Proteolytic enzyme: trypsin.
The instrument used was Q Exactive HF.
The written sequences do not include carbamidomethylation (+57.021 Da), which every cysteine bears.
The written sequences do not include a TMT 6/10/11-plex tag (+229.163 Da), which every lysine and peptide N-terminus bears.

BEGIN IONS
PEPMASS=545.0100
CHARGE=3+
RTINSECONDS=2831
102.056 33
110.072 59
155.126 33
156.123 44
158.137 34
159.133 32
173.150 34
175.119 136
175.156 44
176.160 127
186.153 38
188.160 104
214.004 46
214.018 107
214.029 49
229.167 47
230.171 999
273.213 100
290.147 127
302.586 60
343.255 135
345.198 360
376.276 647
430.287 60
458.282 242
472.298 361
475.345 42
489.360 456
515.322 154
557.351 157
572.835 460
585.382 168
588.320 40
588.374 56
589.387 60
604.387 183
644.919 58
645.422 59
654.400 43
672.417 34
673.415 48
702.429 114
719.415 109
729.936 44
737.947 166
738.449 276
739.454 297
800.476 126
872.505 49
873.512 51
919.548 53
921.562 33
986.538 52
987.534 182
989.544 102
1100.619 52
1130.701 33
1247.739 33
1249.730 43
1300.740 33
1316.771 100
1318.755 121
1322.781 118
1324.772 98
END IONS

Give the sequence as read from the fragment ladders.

At charge 3+, a precursor m/z of 545.0100 gives a neutral mass of 1632.008 Da.

y ions: C-terminus first, starting mass water plus a proton (19.018):
y1 376.276: +357.258 = K(+229.16)
y2 489.360: +113.084 = L/I
y3 604.387: +115.027 = D
y4 719.415: +115.028 = D
Whole peptide (MH+) minus the last y ion: 913.60 = a gap of unknown composition

b-ion ladder, read starting at the N-terminus, from a single proton (1.007):
b1 345.198: +344.191 = D with the terminal +229.16
b2 458.282: +113.084 = L/I
b3 557.351: +99.069 = V

The complement of y 719.415 lies 357.26 from b 557.351: K(+229.16)

The assignment is DLVKDDIK, and calculation gives its mass as 1632.007 Da. Telling L from I takes more than these masses.

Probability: 0.99
Interpreted peaks: [(230.171, "whole tag"), (345.198, "b1"), (376.276, "y1"), (430.287, "a2"), (458.282, "b2"), (489.360, "y2"), (515.322, "b5 2+"), (557.351, "b3"), (572.835, "b6 2+"), (588.320, "internal KDD"), (588.374, "y6 2+"), (604.387, "y3"), (644.919, "y7 2+"), (645.422, "y7 2+ M+1"), (719.415, "y4")]